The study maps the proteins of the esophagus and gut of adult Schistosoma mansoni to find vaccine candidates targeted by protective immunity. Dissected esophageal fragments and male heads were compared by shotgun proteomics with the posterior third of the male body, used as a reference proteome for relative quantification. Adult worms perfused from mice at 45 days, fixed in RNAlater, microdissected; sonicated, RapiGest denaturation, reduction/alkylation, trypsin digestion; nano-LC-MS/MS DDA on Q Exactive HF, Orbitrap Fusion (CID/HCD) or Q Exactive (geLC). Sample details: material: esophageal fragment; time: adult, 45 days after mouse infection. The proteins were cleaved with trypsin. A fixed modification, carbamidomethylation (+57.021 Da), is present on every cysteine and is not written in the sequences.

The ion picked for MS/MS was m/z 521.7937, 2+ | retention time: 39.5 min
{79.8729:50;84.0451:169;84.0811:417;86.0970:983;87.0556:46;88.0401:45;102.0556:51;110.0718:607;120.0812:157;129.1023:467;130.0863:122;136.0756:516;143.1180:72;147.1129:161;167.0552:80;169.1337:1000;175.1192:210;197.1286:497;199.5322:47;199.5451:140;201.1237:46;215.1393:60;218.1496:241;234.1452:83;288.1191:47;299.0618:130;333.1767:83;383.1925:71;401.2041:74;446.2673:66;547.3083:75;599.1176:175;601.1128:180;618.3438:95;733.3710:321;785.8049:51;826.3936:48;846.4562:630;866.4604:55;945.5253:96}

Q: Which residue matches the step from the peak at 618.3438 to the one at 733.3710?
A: The step is 115.0272; aspartate (D) has residue mass 115.0269 and matches it.

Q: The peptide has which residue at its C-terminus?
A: Lysine (K)

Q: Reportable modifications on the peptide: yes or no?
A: No, none.

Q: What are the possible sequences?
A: PVIDATLDAK, 0.99

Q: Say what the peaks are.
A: 169.1337 is a(2) | 86.0970 is imm. L/I | 846.4562 is y(8) | 197.1286 is b(2) | 129.1023 is y(1)-H2O | 84.0811 is imm. K-NH3 | 733.3710 is y(7) | 218.1496 is y(2) | 147.1129 is y(1) | 130.0863 is y(1)-NH3 | 945.5253 is y(9) | 618.3438 is y(6) | 333.1767 is y(3) | 547.3083 is y(5) | 401.2041 is int(IDAT) | 215.1393 is int(TL) | 288.1191 is int(DAT) | 201.1237 is y(2)-NH3 | 88.0401 is imm. D

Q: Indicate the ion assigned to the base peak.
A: m/z 169.1337 represents a(2), namely the first 2 residues (PV), charge 1+, minus CO.

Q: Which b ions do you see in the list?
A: b2.

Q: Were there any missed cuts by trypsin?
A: Zero missed sites.

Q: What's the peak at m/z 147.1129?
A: m/z 147.1129 corresponds to y(1), i.e. the last residue (K), charge 1+.